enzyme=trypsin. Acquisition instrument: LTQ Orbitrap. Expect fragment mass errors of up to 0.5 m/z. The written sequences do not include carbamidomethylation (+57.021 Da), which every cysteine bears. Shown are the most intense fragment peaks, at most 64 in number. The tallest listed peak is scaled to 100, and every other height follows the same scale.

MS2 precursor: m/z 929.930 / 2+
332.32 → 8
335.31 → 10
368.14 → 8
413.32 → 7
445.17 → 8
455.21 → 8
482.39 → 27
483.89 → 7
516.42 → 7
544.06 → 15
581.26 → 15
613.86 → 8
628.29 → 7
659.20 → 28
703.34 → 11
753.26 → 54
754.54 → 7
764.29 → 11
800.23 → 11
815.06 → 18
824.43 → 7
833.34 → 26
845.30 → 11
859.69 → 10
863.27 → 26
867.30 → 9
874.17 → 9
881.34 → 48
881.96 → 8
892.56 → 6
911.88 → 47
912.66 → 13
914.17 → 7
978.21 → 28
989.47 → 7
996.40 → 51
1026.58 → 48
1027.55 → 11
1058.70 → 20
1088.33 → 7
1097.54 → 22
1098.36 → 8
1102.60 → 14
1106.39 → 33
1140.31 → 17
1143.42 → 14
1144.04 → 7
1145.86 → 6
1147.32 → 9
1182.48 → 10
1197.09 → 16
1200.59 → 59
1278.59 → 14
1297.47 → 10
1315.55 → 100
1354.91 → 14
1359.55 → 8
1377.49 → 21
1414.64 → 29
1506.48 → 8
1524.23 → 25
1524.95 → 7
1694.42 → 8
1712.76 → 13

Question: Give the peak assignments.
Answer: 445.17 b4, 544.06 b5, 581.26 y5, 659.20 b6, 753.26 y7, 764.29 y15++, 824.43 y8, 845.30 b8-H2O, 863.27 b8, 881.34 y9, 978.21 b9, 996.40 y10, 1088.33 b11-H2O, 1106.39 b11, 1143.42 y11, 1182.48 y12-H2O, 1200.59 y12, 1297.47 y13-H2O, 1315.55 y13, 1359.55 b14-H2O, 1377.49 b14, 1414.64 y14, 1506.48 b15-H2O, 1712.76 b17

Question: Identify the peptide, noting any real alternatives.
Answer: {"MAELVDGFDGAGDVFSTK": 0.99}

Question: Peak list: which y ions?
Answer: y5, y7, y8, y9, y10, y11, y12, y13, y14 and y15.